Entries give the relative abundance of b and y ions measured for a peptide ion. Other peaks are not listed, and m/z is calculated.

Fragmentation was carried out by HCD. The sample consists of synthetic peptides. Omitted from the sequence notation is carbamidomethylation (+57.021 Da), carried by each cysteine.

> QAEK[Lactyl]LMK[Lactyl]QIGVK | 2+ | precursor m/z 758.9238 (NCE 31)
147.113:100.0% <y1>
200.103:22.4% <b2>
246.181:6.9% <y2>
303.203:32.3% <y3>
329.146:50.9% <b3>
387.197:92.2% <b6++>
416.287:19.6% <y4>
487.255:6.1% <b7++>
529.262:5.9% <b4>
544.345:18.8% <y5>
594.855:7.7% <y9++>
636.337:10.2% <b10++>
685.871:24.7% <b11++>
744.461:35.2% <y6>
875.502:90.7% <y7>
988.586:52.0% <y8>
1188.702:32.5% <y9>
1214.645:3.5% <b9>
1317.745:27.3% <y10>

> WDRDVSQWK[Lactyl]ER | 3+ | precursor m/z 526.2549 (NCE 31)
175.119:58.7% <y1>
252.642:2.8% <y3++>
287.124:5.7% <b4++>
304.162:21.8% <y2>
336.659:6.5% <b5++>
345.682:2.3% <y4++>
380.175:11.5% <b6++>
502.762:3.6% <y7++>
504.278:56.9% <y3>
537.244:4.2% <b8++>
573.242:21.5% <b4>
637.302:0.6% <b9++>
638.326:7.1% <y9++>
672.310:15.1% <b5>
690.357:100.0% <y4>
695.839:18.9% <y10++>
701.823:1.1% <b10++>
759.342:19.1% <b6>
818.416:11.7% <y5>
887.401:21.2% <b7>
905.448:5.6% <y6>
1004.516:0.6% <y7>
1073.480:0.3% <b8>

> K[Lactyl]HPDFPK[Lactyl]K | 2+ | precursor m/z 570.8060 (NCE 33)
147.113:32.1% <y1>
338.182:100.0% <b2>
347.229:19.7% <y2>
402.219:1.8% <y6++>
444.282:40.2% <y3>
470.748:6.9% <y7++>
550.262:4.1% <b4>
591.350:22.6% <y4>
697.330:6.2% <b5>
706.377:7.5% <y5>
794.383:1.7% <b6>
803.430:67.5% <y6>
940.489:2.2% <y7>
994.499:1.9% <b7>

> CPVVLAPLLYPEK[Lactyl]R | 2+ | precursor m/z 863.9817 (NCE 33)
175.119:12.0% <y1>
375.235:10.1% <y2>
544.311:1.2% <y8++>
601.330:9.6% <y4>
764.394:7.6% <y5>
877.478:4.8% <y6>
990.562:4.0% <y7>
1087.615:100.0% <y8>
1158.652:48.8% <y9>
1271.736:45.6% <y10>
1370.804:19.5% <y11>
1469.873:6.9% <y12>

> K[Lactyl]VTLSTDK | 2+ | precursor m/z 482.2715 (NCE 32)
147.113:16.8% <y1>
262.140:10.4% <y2>
300.192:21.6% <b2>
363.187:10.1% <y3>
382.213:0.5% <y7++>
401.239:13.1% <b3>
409.219:0.2% <b7++>
450.219:26.7% <y4>
514.324:1.6% <b4>
563.304:12.5% <y5>
601.356:0.9% <b5>
664.351:100.0% <y6>
702.403:0.2% <b6>
763.420:23.4% <y7>
817.430:0.4% <b7>

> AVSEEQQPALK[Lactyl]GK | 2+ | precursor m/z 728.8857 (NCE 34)
147.113:5.1% <y1>
171.113:18.6% <b2>
204.134:22.9% <y2>
258.145:10.2% <b3>
343.216:1.3% <y6++>
387.187:3.1% <b4>
404.250:32.8% <y3>
516.230:3.4% <b5>
517.334:14.3% <y4>
588.372:7.2% <y5>
644.289:2.7% <b6>
685.424:100.0% <y6>
772.347:3.7% <b7>
813.483:6.7% <y7>
941.541:10.0% <y8>
1070.584:11.0% <y9>
1199.627:3.4% <y10>
1286.659:12.7% <y11>

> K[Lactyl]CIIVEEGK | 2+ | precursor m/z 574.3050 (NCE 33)
147.113:32.0% <y1>
204.134:51.7% <y2>
333.177:37.1% <y3>
462.219:54.0% <y4>
561.288:67.7% <y5>
674.372:77.4% <y6>
686.391:1.3% <b5>
787.456:100.0% <y7>

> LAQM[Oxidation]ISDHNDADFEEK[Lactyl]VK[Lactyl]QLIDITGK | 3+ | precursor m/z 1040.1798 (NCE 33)
147.113:75.1% <y1>
185.128:16.1% <b2>
204.134:34.2% <y2>
305.182:85.6% <y3>
313.187:19.1% <b3>
418.266:26.0% <y4>
460.222:22.7% <b4>
533.293:74.6% <y5>
646.377:38.7% <y6>
664.283:26.4% <b12++>
759.461:52.6% <y7>
887.520:36.0% <y8>
966.918:20.5% <b16++>
1087.636:100.0% <y9>
1186.704:48.6% <y10>
1212.531:30.9% <b11>
1327.558:22.1% <b12>
1603.669:27.0% <b14>
1732.712:33.4% <b15>

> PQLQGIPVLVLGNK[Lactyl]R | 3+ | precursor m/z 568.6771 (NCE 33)
175.119:15.7% <y1>
226.119:11.3% <b2>
330.195:7.4% <y5++>
339.203:10.1% <b3>
375.235:4.2% <y2>
379.730:1.8% <y6++>
467.261:9.3% <b4>
489.278:9.6% <y3>
524.283:9.2% <b5>
546.299:100.0% <y4>
637.367:43.8% <b6>
659.383:58.2% <y5>
758.452:32.2% <y6>
833.488:33.3% <b8>
871.536:22.6% <y7>
946.572:15.5% <b9>
970.604:2.2% <y8>
1045.641:2.9% <b10>
1067.657:5.4% <y9>

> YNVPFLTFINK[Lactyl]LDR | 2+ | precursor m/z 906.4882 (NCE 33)
175.119:15.9% <y1>
278.114:100.0% <b2>
290.146:3.6% <y2>
377.182:6.3% <b3>
403.230:3.8% <y3>
474.235:0.8% <b4>
489.274:0.4% <y7++>
603.346:3.6% <y4>
621.303:0.7% <b5>
717.389:15.2% <y5>
718.401:9.0% <y11++>
734.387:1.4% <b6>
767.935:0.6% <y12++>
830.473:16.5% <y6>
835.435:0.5% <b7>
977.541:27.2% <y7>
1078.589:48.2% <y8>
1191.673:30.8% <y9>
1338.742:16.8% <y10>
1435.794:91.4% <y11>
1534.863:3.3% <y12>

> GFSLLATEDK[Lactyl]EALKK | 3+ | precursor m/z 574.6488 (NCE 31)
147.113:100.0% <y1>
205.097:52.9% <b2>
275.208:11.9% <y2>
292.129:30.9% <b3>
394.747:3.7% <y6++>
452.261:4.3% <y7++>
516.782:2.0% <y8++>
567.306:22.4% <y9++>
588.372:6.6% <y5>
589.334:2.2% <b6>
602.825:48.0% <y10++>
659.367:64.0% <y11++>
715.909:9.8% <y12++>
724.369:7.1% <b13++>
759.425:34.8% <y13++>
788.488:12.3% <y6>
903.515:23.5% <y7>
1032.557:13.1% <y8>
1133.605:17.9% <y9>
1204.642:29.2% <y10>
1317.726:0.8% <y11>

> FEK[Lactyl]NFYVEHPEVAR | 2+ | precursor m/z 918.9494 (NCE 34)
175.119:17.5% <y1>
246.156:12.3% <y2>
277.118:12.4% <b2>
345.224:12.9% <y3>
474.267:5.3% <y4>
477.234:36.6% <b3>
550.280:3.3% <y9++>
571.320:100.0% <y5>
591.277:11.0% <b4>
623.814:3.9% <y10++>
680.836:3.1% <y11++>
708.379:67.3% <y6>
738.346:11.1% <b5>
780.894:5.7% <y12++>
837.421:61.4% <y7>
901.409:2.2% <b6>
936.490:70.5% <y8>
1099.553:87.9% <y9>
1246.621:46.9% <y10>
1266.579:5.2% <b9>
1360.664:51.3% <y11>
1560.781:9.7% <y12>